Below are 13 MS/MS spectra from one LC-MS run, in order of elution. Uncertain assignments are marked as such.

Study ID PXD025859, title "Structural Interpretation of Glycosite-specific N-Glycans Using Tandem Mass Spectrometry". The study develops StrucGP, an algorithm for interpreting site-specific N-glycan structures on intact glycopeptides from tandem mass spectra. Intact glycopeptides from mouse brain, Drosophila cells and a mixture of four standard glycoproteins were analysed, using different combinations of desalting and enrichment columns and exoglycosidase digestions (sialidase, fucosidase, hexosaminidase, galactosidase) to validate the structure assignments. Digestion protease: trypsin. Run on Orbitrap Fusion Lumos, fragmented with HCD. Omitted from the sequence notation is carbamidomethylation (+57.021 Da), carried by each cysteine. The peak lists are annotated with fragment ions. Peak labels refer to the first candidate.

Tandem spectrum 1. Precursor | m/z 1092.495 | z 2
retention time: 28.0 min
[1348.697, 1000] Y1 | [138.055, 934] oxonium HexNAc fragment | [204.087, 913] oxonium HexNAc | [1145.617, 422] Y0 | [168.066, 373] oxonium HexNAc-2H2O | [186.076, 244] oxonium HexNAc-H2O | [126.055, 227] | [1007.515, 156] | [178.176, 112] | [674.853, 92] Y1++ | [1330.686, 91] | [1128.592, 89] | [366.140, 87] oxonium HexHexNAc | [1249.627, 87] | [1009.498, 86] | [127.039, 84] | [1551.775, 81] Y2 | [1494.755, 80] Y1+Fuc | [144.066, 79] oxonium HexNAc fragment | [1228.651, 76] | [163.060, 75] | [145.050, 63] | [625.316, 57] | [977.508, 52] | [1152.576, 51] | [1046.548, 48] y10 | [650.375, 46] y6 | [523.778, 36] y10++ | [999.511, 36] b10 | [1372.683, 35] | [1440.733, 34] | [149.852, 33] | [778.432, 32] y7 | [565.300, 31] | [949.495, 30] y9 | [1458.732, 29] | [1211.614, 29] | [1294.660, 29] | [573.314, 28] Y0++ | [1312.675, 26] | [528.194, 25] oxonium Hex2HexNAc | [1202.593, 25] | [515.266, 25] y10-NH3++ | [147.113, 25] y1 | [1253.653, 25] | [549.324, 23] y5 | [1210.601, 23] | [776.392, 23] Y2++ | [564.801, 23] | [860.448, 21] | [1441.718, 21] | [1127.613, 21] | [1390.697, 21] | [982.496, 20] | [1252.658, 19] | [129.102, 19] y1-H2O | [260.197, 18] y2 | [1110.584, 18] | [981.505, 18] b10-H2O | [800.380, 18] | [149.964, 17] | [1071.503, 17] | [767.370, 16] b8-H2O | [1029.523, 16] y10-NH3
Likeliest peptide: VPGN[+1038.3751]QTSTTLK [highly likely]

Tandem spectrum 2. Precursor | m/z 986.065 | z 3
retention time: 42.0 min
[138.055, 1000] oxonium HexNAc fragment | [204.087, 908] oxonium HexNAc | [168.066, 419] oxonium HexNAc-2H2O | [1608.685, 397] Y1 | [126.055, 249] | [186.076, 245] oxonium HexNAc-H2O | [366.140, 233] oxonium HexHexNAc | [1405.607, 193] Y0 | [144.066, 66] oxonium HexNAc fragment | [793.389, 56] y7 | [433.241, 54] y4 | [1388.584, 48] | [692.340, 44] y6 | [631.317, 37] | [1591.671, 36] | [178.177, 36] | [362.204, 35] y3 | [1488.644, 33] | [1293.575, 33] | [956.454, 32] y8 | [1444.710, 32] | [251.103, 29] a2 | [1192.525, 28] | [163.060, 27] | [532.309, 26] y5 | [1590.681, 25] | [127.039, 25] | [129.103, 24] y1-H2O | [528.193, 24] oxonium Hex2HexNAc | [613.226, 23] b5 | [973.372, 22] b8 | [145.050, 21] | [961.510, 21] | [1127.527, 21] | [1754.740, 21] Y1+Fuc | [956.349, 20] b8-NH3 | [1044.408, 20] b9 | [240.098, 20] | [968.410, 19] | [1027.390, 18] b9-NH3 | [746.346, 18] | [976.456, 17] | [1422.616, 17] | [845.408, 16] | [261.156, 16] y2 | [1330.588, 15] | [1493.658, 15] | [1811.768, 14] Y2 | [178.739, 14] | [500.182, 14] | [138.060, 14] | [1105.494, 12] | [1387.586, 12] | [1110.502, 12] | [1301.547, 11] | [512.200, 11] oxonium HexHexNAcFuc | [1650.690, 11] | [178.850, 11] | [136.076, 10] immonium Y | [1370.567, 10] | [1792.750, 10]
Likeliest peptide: DYGNYTCVATNK carrying about 1550 Da of N-glycan of unsettled composition, taking the precursor as the M+1 isotope peak [highly likely]

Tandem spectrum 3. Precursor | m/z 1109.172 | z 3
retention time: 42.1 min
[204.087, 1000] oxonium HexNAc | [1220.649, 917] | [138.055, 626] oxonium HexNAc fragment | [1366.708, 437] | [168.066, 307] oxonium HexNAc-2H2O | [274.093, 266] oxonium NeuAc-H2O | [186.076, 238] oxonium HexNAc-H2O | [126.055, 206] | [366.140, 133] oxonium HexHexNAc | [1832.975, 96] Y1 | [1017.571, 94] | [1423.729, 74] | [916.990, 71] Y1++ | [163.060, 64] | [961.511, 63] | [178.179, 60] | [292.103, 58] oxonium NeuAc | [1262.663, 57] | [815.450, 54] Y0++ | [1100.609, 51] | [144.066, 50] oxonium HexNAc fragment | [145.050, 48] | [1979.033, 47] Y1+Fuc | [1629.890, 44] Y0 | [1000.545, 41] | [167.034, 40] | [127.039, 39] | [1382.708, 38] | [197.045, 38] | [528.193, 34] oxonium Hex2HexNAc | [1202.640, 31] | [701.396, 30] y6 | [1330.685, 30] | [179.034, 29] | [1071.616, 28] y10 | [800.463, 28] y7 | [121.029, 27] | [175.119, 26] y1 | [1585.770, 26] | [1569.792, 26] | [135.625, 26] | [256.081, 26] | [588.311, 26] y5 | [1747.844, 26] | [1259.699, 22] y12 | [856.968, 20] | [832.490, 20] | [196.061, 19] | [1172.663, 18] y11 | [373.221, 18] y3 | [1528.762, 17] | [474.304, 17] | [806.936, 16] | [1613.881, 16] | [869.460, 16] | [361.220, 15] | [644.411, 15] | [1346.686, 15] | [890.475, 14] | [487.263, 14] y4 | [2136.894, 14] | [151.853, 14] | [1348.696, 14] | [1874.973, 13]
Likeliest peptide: GKAN[+1694.6027]STGTLVITNPTR with an M+1 precursor [highly likely]

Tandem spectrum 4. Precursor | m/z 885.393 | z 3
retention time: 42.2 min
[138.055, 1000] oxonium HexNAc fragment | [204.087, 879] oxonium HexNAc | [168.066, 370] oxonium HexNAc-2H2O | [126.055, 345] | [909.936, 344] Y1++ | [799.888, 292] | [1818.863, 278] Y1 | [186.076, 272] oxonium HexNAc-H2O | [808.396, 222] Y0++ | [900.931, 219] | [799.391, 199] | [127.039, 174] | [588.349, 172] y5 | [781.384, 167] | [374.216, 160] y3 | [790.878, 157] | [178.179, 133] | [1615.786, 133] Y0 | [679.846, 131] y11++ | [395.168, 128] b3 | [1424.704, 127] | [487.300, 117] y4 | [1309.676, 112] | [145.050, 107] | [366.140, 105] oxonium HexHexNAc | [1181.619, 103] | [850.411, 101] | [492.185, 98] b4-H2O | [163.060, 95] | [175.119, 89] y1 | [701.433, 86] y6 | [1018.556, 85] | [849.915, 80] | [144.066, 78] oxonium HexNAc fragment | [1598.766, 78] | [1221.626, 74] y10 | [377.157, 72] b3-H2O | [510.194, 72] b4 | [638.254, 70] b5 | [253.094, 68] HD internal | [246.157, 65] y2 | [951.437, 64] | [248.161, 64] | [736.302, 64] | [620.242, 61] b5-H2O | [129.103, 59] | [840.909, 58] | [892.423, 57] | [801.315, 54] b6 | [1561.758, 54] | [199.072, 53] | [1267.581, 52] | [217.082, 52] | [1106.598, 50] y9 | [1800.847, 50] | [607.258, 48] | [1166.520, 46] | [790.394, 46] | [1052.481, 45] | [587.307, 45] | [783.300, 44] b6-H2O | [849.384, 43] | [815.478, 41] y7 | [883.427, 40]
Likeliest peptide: EQHDQYN[+1038.3751]LTIQAR [highly likely]

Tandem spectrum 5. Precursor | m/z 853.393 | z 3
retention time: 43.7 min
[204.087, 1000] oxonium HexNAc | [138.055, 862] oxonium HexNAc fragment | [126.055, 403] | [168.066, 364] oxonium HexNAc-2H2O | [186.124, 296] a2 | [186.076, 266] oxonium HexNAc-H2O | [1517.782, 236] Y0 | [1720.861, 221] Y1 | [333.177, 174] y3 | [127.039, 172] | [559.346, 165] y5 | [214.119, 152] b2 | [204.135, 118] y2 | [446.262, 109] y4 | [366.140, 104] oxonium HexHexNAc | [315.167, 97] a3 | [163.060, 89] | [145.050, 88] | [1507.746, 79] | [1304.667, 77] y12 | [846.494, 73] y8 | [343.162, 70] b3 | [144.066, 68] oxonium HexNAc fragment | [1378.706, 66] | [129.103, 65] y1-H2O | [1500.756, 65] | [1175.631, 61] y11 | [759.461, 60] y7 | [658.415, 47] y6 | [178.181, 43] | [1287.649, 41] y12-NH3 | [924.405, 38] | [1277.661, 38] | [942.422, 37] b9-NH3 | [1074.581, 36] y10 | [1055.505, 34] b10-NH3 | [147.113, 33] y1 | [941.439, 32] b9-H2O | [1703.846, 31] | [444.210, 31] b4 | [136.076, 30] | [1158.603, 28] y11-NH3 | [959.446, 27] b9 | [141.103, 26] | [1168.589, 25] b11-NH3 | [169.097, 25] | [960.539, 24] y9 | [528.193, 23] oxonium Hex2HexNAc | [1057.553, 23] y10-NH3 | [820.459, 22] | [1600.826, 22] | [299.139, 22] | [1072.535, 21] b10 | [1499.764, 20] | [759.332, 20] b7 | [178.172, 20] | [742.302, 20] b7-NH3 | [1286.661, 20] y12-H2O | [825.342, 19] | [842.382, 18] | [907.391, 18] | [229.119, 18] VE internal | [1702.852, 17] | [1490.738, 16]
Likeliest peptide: NVETNNSTVLIEGK plus an N-glycan near 1038 Da; its composition is open, taking the precursor as the M+2 isotope peak [highly likely]

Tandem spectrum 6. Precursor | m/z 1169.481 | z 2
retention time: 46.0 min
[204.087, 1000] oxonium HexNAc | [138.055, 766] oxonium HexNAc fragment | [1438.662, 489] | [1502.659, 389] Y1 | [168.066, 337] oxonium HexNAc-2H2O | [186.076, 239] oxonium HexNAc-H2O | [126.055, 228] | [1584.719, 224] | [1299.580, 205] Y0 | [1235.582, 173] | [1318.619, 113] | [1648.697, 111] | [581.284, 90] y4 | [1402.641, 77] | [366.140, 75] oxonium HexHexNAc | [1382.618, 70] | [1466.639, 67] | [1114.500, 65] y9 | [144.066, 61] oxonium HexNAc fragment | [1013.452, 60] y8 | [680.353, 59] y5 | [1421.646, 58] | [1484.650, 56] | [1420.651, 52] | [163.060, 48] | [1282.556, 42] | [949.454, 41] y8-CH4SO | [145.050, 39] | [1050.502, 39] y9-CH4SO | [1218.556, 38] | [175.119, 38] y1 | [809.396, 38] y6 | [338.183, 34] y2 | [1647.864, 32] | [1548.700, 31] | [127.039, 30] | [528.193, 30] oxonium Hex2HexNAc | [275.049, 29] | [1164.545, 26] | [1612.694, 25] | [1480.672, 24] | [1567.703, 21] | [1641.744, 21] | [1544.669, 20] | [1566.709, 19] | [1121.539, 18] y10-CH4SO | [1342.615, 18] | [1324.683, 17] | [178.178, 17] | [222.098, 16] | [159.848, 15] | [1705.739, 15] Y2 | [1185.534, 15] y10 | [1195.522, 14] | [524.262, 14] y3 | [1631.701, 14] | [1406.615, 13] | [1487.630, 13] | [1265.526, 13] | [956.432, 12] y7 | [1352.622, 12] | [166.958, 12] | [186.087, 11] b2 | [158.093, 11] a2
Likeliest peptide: N[+1038.3751]ATGM[+15.9949]EVGWYR [highly likely]

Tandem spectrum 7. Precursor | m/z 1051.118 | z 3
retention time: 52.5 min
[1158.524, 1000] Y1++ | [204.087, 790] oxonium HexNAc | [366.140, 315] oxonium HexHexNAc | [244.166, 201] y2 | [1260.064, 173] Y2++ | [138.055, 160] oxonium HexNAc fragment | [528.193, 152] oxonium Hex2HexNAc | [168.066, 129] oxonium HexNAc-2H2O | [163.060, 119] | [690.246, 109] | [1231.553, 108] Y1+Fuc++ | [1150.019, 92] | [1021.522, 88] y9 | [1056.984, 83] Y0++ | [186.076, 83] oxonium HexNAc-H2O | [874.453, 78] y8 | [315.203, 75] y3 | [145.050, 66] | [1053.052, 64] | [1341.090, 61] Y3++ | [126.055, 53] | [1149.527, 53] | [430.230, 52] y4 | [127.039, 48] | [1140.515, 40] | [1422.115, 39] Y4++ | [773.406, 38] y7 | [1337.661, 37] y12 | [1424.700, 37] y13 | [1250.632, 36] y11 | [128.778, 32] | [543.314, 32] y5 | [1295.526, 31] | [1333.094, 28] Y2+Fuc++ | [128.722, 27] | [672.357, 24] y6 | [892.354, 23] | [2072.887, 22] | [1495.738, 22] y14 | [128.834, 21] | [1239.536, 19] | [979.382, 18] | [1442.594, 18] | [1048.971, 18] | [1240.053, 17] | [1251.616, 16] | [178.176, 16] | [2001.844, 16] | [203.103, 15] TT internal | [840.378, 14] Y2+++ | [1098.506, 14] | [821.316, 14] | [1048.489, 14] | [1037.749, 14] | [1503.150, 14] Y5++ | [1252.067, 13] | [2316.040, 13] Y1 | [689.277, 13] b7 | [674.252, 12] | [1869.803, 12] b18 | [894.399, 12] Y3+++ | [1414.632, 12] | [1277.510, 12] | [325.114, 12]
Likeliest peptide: GTN[+1038.3751]ESEASSTQFTTEIDAPK [highly likely]

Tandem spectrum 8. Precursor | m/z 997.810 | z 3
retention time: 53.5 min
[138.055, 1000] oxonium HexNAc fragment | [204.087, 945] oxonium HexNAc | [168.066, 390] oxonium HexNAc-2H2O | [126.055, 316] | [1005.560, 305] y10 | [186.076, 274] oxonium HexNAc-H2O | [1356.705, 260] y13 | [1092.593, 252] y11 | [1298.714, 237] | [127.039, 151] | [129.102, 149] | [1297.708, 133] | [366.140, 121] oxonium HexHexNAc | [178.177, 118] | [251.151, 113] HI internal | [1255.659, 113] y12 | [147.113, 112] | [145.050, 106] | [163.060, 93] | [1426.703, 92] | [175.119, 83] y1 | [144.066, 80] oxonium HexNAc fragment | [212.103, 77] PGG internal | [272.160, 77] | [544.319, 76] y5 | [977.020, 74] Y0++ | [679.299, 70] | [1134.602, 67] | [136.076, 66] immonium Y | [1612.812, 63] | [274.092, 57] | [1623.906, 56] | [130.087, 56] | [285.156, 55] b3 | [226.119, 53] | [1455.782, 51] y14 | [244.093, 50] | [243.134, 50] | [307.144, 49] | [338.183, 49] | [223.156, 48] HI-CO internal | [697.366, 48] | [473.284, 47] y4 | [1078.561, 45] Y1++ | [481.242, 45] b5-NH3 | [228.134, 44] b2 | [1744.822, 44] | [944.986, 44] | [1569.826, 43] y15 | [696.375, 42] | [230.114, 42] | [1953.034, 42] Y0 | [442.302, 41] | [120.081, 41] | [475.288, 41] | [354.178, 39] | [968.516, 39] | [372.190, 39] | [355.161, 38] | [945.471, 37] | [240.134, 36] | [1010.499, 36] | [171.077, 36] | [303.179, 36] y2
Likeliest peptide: LNGVNVTYSPGGHIAGIQR plus an N-glycan near 1038 Da; its composition is open [highly likely]

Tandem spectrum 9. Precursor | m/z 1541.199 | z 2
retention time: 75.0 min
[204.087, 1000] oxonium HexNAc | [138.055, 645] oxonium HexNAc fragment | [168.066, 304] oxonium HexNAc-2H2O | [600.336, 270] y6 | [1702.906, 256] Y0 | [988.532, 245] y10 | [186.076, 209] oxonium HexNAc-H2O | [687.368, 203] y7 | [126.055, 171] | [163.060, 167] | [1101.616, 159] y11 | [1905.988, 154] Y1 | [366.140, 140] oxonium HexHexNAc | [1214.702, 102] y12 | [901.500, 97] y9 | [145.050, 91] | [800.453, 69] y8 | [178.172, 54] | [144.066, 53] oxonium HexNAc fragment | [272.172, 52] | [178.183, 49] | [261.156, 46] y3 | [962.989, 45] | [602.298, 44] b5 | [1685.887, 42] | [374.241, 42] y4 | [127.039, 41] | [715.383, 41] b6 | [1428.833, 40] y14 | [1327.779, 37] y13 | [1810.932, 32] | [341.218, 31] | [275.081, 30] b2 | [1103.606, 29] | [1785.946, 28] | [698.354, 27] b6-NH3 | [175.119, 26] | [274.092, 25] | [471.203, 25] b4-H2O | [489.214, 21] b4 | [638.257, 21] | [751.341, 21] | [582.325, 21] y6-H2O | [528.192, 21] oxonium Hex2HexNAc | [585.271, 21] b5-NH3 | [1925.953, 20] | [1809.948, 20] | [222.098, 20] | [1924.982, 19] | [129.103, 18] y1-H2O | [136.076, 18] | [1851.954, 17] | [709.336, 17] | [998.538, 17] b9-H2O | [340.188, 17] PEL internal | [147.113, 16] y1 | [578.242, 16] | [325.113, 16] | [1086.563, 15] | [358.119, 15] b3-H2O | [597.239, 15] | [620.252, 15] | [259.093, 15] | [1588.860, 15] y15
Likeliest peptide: N[+1378.4757]CTLLLSTLSPELGGK [highly likely]

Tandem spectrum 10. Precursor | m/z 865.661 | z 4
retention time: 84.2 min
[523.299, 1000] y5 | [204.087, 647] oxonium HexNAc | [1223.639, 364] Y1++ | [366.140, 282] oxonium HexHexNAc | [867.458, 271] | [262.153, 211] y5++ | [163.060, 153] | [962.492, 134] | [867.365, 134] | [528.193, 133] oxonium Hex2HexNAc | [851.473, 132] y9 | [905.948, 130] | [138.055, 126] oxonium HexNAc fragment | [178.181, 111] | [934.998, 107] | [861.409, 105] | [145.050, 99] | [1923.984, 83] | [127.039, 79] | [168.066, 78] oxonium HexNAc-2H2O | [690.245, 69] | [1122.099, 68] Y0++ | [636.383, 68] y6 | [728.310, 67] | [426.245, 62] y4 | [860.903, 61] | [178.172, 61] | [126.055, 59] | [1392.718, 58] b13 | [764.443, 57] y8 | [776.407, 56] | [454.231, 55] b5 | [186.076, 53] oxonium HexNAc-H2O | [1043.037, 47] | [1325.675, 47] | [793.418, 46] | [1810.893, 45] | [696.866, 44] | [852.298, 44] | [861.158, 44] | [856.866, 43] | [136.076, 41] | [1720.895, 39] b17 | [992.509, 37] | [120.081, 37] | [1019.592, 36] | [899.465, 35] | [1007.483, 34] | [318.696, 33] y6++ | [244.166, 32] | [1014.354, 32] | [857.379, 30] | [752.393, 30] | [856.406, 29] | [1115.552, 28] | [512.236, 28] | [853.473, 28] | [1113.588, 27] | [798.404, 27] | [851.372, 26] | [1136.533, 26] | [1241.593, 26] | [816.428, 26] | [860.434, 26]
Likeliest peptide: IGPGEPLELLCN[+1216.4229]VSGALPPPGR [highly likely]

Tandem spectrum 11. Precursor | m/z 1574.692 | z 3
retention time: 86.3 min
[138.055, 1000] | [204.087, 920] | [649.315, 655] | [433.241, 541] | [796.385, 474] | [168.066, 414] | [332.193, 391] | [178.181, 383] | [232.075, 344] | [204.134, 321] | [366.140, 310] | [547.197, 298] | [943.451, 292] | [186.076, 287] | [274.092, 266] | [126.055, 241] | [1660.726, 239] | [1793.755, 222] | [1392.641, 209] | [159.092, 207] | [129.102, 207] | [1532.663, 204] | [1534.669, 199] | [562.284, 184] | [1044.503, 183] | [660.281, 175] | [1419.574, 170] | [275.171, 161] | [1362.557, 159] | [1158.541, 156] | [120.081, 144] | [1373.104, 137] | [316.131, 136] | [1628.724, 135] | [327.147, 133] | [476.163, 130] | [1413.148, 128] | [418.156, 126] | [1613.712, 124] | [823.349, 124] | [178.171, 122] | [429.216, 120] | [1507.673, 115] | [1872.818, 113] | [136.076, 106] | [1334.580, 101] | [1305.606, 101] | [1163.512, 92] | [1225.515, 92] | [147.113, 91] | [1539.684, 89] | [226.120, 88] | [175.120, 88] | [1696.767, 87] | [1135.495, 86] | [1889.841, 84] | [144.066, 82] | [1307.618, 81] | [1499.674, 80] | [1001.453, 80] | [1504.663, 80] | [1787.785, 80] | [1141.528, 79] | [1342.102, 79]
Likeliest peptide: unassigned

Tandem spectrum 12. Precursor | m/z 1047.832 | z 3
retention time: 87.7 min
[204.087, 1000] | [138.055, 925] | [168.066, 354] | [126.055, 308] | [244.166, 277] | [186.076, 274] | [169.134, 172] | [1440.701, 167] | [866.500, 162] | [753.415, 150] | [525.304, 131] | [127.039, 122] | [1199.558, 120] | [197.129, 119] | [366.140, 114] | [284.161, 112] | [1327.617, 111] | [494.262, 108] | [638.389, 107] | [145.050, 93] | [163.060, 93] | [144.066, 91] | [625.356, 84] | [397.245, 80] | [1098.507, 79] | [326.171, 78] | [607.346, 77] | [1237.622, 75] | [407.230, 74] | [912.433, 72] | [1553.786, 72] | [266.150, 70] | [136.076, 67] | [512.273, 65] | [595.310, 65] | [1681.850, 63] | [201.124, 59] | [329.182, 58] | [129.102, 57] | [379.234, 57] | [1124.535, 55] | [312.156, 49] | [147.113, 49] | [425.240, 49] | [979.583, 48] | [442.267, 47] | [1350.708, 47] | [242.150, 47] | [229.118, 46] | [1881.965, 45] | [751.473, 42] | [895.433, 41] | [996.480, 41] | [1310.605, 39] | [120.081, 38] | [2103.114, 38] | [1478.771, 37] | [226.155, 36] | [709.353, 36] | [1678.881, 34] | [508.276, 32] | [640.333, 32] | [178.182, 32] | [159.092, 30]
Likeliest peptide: no reliable match

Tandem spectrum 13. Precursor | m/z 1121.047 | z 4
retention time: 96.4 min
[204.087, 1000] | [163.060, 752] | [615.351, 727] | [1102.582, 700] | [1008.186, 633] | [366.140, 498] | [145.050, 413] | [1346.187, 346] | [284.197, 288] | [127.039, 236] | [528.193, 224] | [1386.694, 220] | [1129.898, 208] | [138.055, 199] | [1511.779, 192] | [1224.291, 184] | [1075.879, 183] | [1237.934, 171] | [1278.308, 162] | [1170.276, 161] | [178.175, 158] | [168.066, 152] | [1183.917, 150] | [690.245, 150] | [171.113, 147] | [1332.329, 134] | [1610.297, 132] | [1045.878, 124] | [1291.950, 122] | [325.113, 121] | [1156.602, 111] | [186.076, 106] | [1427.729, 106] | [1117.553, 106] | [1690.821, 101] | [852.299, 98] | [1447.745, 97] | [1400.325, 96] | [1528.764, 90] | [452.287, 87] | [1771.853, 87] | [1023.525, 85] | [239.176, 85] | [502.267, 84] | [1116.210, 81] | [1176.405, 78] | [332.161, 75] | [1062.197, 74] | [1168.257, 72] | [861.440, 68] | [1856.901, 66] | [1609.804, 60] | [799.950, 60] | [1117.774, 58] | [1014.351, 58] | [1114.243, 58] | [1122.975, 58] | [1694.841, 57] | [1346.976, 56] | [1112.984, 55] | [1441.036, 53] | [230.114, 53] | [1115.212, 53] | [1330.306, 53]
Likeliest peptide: not identified